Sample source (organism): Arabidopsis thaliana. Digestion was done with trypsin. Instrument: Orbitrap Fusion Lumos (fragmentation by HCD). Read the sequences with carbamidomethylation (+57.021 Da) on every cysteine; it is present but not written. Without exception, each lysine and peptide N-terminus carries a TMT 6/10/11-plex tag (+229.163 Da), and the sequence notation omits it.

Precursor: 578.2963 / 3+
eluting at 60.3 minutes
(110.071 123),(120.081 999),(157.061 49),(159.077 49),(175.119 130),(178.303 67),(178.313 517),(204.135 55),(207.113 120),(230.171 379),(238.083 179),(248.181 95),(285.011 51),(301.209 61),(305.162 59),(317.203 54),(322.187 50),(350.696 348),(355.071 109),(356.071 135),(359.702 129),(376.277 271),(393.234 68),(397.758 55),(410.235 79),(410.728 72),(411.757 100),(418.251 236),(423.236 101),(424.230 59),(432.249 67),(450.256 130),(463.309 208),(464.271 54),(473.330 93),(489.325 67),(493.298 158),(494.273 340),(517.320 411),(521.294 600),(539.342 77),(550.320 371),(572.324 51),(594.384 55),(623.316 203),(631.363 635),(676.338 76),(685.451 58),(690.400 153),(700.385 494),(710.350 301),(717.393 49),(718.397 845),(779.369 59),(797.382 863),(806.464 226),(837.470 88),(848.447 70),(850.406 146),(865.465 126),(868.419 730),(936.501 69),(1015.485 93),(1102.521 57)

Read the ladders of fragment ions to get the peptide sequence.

Since the precursor at m/z 578.2963 has charge 3+, its neutral mass is 1731.867 Da.

y series, read from the C-terminus, starting from water plus a proton (19.018):
y1 175.119: +156.101 = R
y2 322.187: +147.068 = F
y3 423.236: +101.049 = T
y4 494.273: +71.037 = A
y5 623.316: +129.043 = E
y6 710.350: +87.034 = S
y7 797.382: +87.032 = S
y8 868.419: +71.037 = A
y9 1015.485: +147.066 = F
y10 1102.521: +87.036 = S
The whole peptide (MH+) lies 630.35 above the last y ion, matching a gap of unknown composition

Starting from a proton (1.007), the b series reads from the N-terminus:
b1 317.203: +316.196 = S with the terminal +229.16
b2 418.251: +101.048 = T
b3 517.320: +99.069 = V
b4 631.363: +114.043 = N
b5 718.397: +87.034 = S
b6 865.465: +147.068 = F
b7 936.501: +71.036 = A

Peptide: STVNSFASSEATFR | calculated mass: 1731.863 Da.

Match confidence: very high
Fragment matches: 175.119 -> y1+, 322.187 -> y2+, 423.236 -> y3+, 494.273 -> y4+, 623.316 -> y5+, 710.350 -> y6+, 797.382 -> y7+, 868.419 -> y8+, 1015.485 -> y9+, 1102.521 -> y10+, 317.203 -> b1+, 418.251 -> b2+, 517.320 -> b3+, 631.363 -> b4+, 718.397 -> b5+, 865.465 -> b6+, 936.501 -> b7+, 305.162 -> y2-NH3+, 779.369 -> y7-H2O+, 850.406 -> y8-H2O+, 700.385 -> b5-H2O+, 489.325 -> a3+, 690.400 -> a5+, 837.470 -> a6+, 159.077 -> internal-AS, 120.081 -> Imm-F, 230.171 -> tag ion